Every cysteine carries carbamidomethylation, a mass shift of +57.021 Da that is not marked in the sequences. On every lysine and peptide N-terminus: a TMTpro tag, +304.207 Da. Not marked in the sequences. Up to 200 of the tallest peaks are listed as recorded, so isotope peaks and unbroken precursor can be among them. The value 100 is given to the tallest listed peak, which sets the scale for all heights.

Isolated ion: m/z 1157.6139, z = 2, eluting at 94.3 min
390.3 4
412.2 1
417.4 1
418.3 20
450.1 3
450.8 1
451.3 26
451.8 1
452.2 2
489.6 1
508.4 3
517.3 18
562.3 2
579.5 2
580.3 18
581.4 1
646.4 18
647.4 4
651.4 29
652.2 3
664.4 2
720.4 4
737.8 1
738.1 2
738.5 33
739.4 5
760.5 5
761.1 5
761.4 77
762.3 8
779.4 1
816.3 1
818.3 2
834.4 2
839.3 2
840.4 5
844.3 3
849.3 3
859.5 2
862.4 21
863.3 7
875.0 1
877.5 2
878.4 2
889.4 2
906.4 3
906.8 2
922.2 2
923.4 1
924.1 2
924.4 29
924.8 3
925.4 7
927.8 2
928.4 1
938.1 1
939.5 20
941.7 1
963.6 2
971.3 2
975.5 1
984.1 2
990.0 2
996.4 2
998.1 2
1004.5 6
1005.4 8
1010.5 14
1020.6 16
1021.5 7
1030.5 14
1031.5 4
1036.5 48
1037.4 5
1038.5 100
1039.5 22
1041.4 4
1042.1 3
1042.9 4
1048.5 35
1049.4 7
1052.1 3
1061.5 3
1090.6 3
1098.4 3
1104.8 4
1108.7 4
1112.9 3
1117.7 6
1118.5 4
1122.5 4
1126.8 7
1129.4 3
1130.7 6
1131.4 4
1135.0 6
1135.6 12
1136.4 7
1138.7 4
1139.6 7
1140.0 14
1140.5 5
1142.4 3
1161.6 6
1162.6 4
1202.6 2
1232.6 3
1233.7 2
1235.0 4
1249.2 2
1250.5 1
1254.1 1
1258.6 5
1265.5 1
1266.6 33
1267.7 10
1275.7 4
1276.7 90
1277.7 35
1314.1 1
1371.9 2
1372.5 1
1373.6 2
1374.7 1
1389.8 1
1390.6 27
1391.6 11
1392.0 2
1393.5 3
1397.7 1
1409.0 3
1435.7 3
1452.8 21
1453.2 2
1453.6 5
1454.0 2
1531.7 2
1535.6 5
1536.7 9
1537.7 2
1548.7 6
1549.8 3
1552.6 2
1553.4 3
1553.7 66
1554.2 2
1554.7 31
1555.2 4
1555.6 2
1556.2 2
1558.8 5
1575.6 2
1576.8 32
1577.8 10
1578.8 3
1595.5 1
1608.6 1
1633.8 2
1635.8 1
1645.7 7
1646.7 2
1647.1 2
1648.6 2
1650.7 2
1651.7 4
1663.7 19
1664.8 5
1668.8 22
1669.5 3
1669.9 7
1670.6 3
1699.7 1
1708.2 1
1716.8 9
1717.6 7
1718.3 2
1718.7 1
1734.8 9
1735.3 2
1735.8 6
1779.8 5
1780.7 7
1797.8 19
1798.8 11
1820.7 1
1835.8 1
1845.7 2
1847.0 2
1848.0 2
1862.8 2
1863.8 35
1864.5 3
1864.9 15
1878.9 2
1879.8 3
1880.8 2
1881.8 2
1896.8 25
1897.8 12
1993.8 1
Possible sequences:
1) LVEDTWLDNWSAEK, 0.99
Mods: only the fixed ones; Formula: C93[13C]14H162N20[15N]4O32; Monoisotopic mass: 2313.2138 Da; Matched intensity: 68%; Cleavages seen: 13 of 13; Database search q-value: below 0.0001; Protein match: Uncharacterized protein (KY5_3556c, A0A291QAU2); Residues: 52-65; Species: Streptomyces formicae; Precursor neutral mass: 2313.213 Da
Fragment matches: 390.3 is a1 | 418.3 is b1 | 451.3 is y1 | 517.3 is b2 | 580.3 is y2 | 581.4 is y2 M+1 | 646.4 is b3 | 647.4 is b3 M+1 | 651.4 is y3 | 652.2 is y3 M+1 | 720.4 is y4-H2O | 738.5 is y4 | 739.4 is y4 M+1 | 761.4 is b4 | 762.3 is b4 M+1 | 834.4 is a5 | 844.3 is b5-H2O | 862.4 is b5 | 863.3 is b5 M+1 | 924.4 is y5 | 1020.6 is a6 | 1030.5 is b6-H2O | 1038.5 is y6 | 1039.5 is y6 M+1 | 1048.5 is b6 | 1049.4 is b6 M+1 | 1135.6 is y7-H2O | 1136.4 is y7-H2O M+1 | 1161.6 is b7 | 1162.6 is b7 M+1 | 1258.6 is b8-H2O | 1266.6 is y8 | 1267.7 is y8 M+1 | 1276.7 is b8 | 1277.7 is b8 M+1 | 1390.6 is b9 | 1391.6 is b9 M+1 | 1435.7 is y9-NH3 | 1452.8 is y9 | 1536.7 is y10-NH3 | 1537.7 is y10-NH3 M+1 | 1553.7 is y10 | 1558.8 is b10-H2O | 1576.8 is b10 | 1577.8 is b10 M+1 | 1645.7 is b11-H2O | 1650.7 is y11-H2O | 1663.7 is b11 | 1664.8 is b11 M+1 | 1668.8 is y11 | 1716.8 is b12-H2O | 1734.8 is b12 | 1779.8 is y12-H2O | 1797.8 is y12 | 1798.8 is y12 M+1 | 1863.8 is b13 | 1896.8 is y13 | 1897.8 is y13 M+1

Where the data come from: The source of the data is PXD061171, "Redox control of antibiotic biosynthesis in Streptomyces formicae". Sample: Streptomyces formicae. Enzyme used for proteolysis: trypsin. Measured on Orbitrap Eclipse (CID). Fragment masses are of low resolution, good to about 0.5 m/z.